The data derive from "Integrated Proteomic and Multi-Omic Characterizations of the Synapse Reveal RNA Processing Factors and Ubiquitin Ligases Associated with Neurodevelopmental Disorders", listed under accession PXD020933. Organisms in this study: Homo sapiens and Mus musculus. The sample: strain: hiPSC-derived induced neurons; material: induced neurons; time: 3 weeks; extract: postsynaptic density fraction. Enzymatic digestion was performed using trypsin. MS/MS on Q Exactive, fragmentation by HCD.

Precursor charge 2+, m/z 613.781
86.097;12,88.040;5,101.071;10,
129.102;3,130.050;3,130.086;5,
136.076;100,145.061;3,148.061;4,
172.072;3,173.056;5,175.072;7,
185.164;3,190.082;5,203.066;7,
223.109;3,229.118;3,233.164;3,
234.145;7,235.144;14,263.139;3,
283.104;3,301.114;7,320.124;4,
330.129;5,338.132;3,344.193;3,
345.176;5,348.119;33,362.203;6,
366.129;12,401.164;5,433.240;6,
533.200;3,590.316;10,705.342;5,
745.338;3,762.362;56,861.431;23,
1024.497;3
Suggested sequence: DSYVGDEARSK (strong)
Formula: C50H79N15O21
Explained intensity: 74%
Backbone bonds with an ion: 6 of 10
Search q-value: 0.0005
Protein: Actin, cytoplasmic 1 (Actb, Q3UGS0)
Taxon: Mus musculus
Measured neutral mass: 1225.547 Da
Explained peaks: 136.076 is imm. Y, 762.362 is y7, 348.119 is b3-H2O, 861.431 is y8, 366.129 is b3, 590.316 is y5, 234.145 is y2, 175.072 is a2, 203.066 is b2, 401.164 is int(VGDE), 705.342 is y6, 173.056 is int(GD), 130.086 is y1-NH3, 88.040 is a1, 1024.497 is y9, 129.102 is y1-H2O, 263.139 is int(YV), 145.061 is int(GD-CO), 745.338 is y7-NH3, 338.132 is a3